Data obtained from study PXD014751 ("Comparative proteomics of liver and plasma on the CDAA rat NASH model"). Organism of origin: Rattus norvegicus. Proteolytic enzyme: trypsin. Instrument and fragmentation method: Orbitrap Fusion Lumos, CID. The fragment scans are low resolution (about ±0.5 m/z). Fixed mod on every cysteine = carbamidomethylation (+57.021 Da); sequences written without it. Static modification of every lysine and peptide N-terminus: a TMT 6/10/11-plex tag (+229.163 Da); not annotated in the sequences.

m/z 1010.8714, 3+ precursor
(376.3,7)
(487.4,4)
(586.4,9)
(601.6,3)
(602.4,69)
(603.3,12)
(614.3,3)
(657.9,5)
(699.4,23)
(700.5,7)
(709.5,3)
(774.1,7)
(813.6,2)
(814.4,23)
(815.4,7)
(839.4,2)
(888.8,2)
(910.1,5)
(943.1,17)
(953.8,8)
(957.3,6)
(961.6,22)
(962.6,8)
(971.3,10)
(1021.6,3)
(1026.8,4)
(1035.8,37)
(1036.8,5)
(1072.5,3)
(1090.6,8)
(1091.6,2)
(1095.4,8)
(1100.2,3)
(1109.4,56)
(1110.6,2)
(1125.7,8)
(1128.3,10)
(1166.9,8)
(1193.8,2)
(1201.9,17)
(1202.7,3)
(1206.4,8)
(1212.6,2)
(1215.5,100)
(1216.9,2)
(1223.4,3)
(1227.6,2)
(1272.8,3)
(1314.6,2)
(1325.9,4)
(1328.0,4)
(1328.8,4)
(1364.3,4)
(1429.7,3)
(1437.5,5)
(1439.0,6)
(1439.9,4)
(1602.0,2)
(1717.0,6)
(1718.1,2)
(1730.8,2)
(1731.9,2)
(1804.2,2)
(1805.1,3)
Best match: GTVVIPTLDSLLYDSHEFPDPEK 99%
Modifications: only the fixed ones
Chemical formula: C133[13C]8H218N28[15N]2O43
Calculated monoisotopic mass: 3029.6003 Da
Intensity explained: 77%
Cleavages seen: 15 of 22
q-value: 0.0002
Protein: Cytochrome P450 2E1 (Cyp2e1, P05182)
Residues: 386-408
Protein's organism: Rattus norvegicus
Precursor neutral mass: 3029.592 Da
Stretches of unproven order: G1-V3, P6-D9, P19-D20, P21-E22
Annotation: [(1215.5, "b(20)++"), (602.4, "y(3)"), (1109.4, "b(18)++"), (1035.8, "b(17)++"), (814.4, "y(5)"), (699.4, "b(5) or y(4)-H2O"), (961.6, "y(6)"), (603.3, "y(3) M+1"), (971.3, "b(16)++"), (586.4, "b(4)"), (1166.9, "y(18)++"), (1090.6, "y(7)"), (953.8, "y(14)++"), (962.6, "y(6) M+1"), (1125.7, "b(9)"), (815.4, "y(5) M+1"), (376.3, "y(1)"), (1717.0, "b(14)"), (1439.0, "b(12)"), (910.1, "y(13)++"), (657.9, "y(9)++"), (1325.9, "b(11)"), (1439.9, "b(12) M+1"), (1272.8, "y(20)++"), (1223.4, "y(19)++"), (1429.7, "y(10)"), (1100.2, "b(18)-H2O++"), (1072.5, "y(7)-H2O"), (1805.1, "b(15) M+1"), (1091.6, "y(7) M+1"), (1227.6, "y(8)"), (1718.1, "b(14) M+1"), (1212.6, "b(10)"), (1314.6, "y(9)"), (1804.2, "b(15)"), (1602.0, "b(13)")]